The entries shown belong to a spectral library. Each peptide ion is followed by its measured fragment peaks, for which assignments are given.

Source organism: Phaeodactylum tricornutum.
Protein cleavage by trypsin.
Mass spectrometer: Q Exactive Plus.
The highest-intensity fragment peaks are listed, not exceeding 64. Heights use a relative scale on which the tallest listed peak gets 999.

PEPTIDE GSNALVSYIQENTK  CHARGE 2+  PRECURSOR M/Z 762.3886
120.0808	75	?
129.1022	135	y1-H2O
136.0754	197	immonium Y
143.1176	65	?
147.1126	115	y1
158.0921	90	internal NA-CO
159.0914	70	?
175.1188	70	?
185.1282	105	internal AL
186.0870	118	internal NA
204.1337	191	?
240.0974	80	internal QE-H2O
241.0938	88	b3-H2O
242.1493	101	internal IQ
244.0922	214	internal EN
248.1599	76	y2
251.1012	87	internal SY
258.1080	152	internal QE
259.1034	378	b3
273.1189	87	internal SNA
285.1183	100	?
299.1709	147	internal NAL
302.1452	322	a4
312.1288	108	b4-H2O
313.1136	75	b4-NH3
319.1608	210	?
327.1653	110	?
330.1400	760	b4
339.1658	72	?
341.1809	72	?
357.1763	85	?
362.2030	283	y3
364.1860	64	internal SYI
380.1915	96	?
384.1872	116	?
388.1809	81	?
398.2024	511	?
406.1924	318	?
408.1862	110	?
415.2295	177	a5
425.2137	139	b5-H2O
426.1964	220	b5-NH3
429.2081	67	?
443.2247	263	b5
473.2416	97	?
491.2451	299	y4
497.2710	195	?
525.2653	74	b6-NH3
542.2925	90	b6
601.2928	120	y5-H2O
602.2773	201	y5-NH3
619.3036	308	y5
621.2861	63	?
647.3356	70	?
732.3867	333	y6
744.3466	116	?
895.4509	244	y7
964.4721	83	y8-H2O
965.4610	89	y8-NH3
982.4824	999	y8
1063.5411	90	y9-H2O
1081.5507	757	y9
1194.6332	270	y10
1265.6665	70	y11
Confidence in the match: 0.99

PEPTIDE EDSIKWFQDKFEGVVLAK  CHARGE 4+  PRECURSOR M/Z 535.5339
147.1124	669	y1
157.1329	86	?
159.0914	327	immonium W
170.0606	83	?
173.1281	371	?
181.0602	386	?
185.1643	152	internal VL-CO
199.0710	237	?
200.1387	161	y2-H2O
201.1232	132	y2-NH3
213.1588	178	internal VL
215.6539	89	y4²⁺
217.0815	98	a2
218.1493	999	y2
226.1177	130	?
227.0657	244	b2-H2O
232.1113	117	?
233.1643	89	?
244.1319	108	?
244.1645	70	?
256.1649	84	internal GVV
276.1334	69	internal FQ
277.1172	63	internal FE
299.0602	63	?
306.1590	72	?
314.0970	85	b3-H2O
315.1804	84	internal KW
331.2331	625	y3
334.1390	80	internal FEG
357.1819	162	?
381.1752	302	?
399.1854	211	?
427.1841	88	b4-H2O
430.3016	529	y4
462.2411	73	?
515.2953	65	internal SIKW
553.3128	77	y10²⁺
555.2762	67	b5-H2O
573.2959	87	?
586.3915	251	y6
594.2826	66	?
608.3366	77	y11-H2O²⁺
608.8347	223	y11-NH3²⁺
673.3782	93	?
690.8807	109	y12²⁺
695.3358	64	?
705.3268	97	?
713.3589	65	?
715.4356	179	y7
723.3434	145	?
741.3547	246	b6-H2O
775.4025	69	y13-NH3²⁺
783.9138	101	y13²⁺
796.8691	71	b13-H2O²⁺
833.4286	73	?
834.3958	70	?
847.9587	62	y14²⁺
852.3943	75	?
862.5012	210	y8
888.4283	96	b7-H2O
905.4476	64	?
1038.4674	65	?
1131.5088	85	b9-H2O
1148.5459	85	?
Confidence in the match: 0.99

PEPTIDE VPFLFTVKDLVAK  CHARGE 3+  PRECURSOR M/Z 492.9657
102.0549	62	?
120.0806	999	immonium F
129.1020	449	y1-H2O
130.0858	275	y1-NH3
136.0754	99	?
147.1123	276	y1
157.1330	82	?
169.1327	113	a2
175.1188	209	?
183.1124	69	?
185.1645	28	internal LV-CO
187.1071	33	?
193.0960	32	?
197.1277	84	b2
200.1384	67	y2-H2O
201.1228	557	y2-NH3
213.1589	31	internal LV
217.1328	535	internal PF-CO
218.1508	244	y2
219.1510	34	?
229.1162	115	internal DL
233.1641	342	internal FL-CO
244.1279	28	internal KD
245.1276	498	internal PF
261.1594	170	internal FL
263.1010	33	?
301.1636	30	?
305.1596	75	?
317.2169	64	y3
322.1861	806	?
328.1854	56	internal DLV
337.2140	35	y6²⁺
344.1934	38	b3
357.2122	31	internal KDL
358.2109	187	internal PFL
430.3013	110	y4
437.2708	34	y8²⁺
456.2794	86	internal VKDL
459.9408	125	y12³⁺
505.2785	33	internal PFLF
510.8034	123	y9²⁺
527.3162	58	y5-H2O
545.3268	189	y5
567.3492	122	y10²⁺
574.7505	72	?
588.3145	89	?
593.3002	29	?
625.2697	104	?
640.8847	115	y11²⁺
641.3804	126	y11²⁺ iso1
673.4235	190	y6
704.3893	74	?
710.2997	33	?
738.2823	112	?
772.4926	122	y7
803.4609	54	?
827.3087	27	?
857.3660	72	?
873.5439	171	y8
874.5267	87	?
885.3492	32	?
928.3612	134	?
1020.6057	194	y9
1133.6765	27	y10
Confidence in the match: 0.99

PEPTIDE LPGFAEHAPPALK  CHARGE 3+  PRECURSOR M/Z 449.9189
101.0707	91	?
102.0550	147	immonium E
110.0711	415	immonium H
115.0863	324	?
120.0804	639	immonium F
127.0861	70	?
129.0654	61	?
129.1017	569	y1-H2O
130.0858	273	y1-NH3
136.0750	380	?
141.1012	106	?
143.1170	143	?
147.1120	389	y1
155.0808	170	?
157.1331	156	?
158.0914	97	?
159.0908	123	?
169.0963	121	?
171.1117	62	?
173.1273	90	?
175.1181	383	?
177.1014	66	?
181.0950	61	?
183.1123	71	?
183.1482	90	a2
185.1276	70	?
185.1634	65	?
186.1227	72	?
187.1067	73	?
197.1274	123	?
198.1225	221	?
199.1793	63	?
201.1220	140	?
204.1331	84	?
215.1382	68	?
226.1175	648	?
260.1956	97	y2
266.1479	77	internal APP
301.1858	128	?
302.1501	65	internal PGF
320.1453	210	?
344.1944	71	?
351.2011	78	?
361.2180	132	?
367.2206	64	y7²⁺
379.2369	69	?
392.7313	120	?
397.2411	73	?
404.1898	63	?
412.2191	85	y12³⁺
428.2855	120	y4
441.7538	136	?
474.2967	84	?
502.2263	83	internal PGFAE
525.3370	338	y5
561.3328	483	?
569.3052	101	y11²⁺
596.3730	111	y6
613.2706	92	?
639.2824	66	internal PGFAEH
674.4161	999	?
710.3242	131	?
785.4476	233	?
802.4731	504	?
Confidence in the match: 0.99